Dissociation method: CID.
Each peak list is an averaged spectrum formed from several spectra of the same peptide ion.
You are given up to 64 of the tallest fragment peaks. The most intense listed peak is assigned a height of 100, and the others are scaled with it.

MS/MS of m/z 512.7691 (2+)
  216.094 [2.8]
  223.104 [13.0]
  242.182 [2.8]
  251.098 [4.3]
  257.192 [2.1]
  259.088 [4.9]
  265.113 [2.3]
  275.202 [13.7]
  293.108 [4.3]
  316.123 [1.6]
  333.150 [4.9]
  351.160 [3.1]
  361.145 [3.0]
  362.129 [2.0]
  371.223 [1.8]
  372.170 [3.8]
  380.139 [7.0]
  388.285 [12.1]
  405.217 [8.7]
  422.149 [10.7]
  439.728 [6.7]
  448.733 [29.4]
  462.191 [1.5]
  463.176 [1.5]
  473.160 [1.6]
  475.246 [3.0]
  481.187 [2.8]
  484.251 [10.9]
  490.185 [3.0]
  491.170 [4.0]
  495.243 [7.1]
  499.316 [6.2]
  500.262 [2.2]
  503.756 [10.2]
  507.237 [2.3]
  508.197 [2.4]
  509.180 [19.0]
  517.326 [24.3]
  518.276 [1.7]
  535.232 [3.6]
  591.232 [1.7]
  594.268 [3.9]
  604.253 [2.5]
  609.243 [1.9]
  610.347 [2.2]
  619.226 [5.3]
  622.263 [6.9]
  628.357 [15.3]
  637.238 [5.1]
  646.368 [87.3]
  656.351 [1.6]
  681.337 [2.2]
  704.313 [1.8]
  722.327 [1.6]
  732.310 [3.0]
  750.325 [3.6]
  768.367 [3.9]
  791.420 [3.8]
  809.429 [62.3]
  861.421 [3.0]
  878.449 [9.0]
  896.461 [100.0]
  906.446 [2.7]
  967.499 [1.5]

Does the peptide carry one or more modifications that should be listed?
No reportable modification.

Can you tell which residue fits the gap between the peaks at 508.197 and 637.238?
They sit 129.041 apart, and that matches glutamate (E) (residue mass 129.043).

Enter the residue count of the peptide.
Peptide length = 9 residues.

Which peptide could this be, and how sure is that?
GASYEEIKK, probability 99%

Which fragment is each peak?
275.202	y2
388.285	y3
517.326	y4
646.368	y5
809.429	y6
405.217	y6²⁺
896.461	y7
448.733	y7²⁺
967.499	y8
484.251	y8²⁺
216.094	b3
508.197	b5
637.238	b6
750.325	b7
257.192	y2-H2O
499.316	y4-H2O
628.357	y5-H2O
791.420	y6-H2O
878.449	y7-H2O
439.728	y7-H2O²⁺
475.246	y8-H2O²⁺
361.145	b4-H2O
490.185	b5-H2O
619.226	b6-H2O
732.310	b7-H2O
609.243	a6
722.327	a7
503.756	precursor-H2O²⁺
223.104	int(SY-CO)
242.182	int(IK)
251.098	int(SY)
259.088	int(EE)
265.113	int(YE-CO)
293.108	int(YE)
362.129	int(SYE-H2O)
371.223	int(EIK)
372.170	int(EEI)
380.139	int(SYE)
422.149	int(YEE)
500.262	int(EEIK)
509.180	int(SYEE)
535.232	int(YEEI)

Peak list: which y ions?
y2, y3, y4, y5, y6, y7 and y8.

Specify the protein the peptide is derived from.
Glyceraldehyde-3-phosphate dehydrogenase 2, cytosolic (GAPC2, Q09054), residues 254 to 262.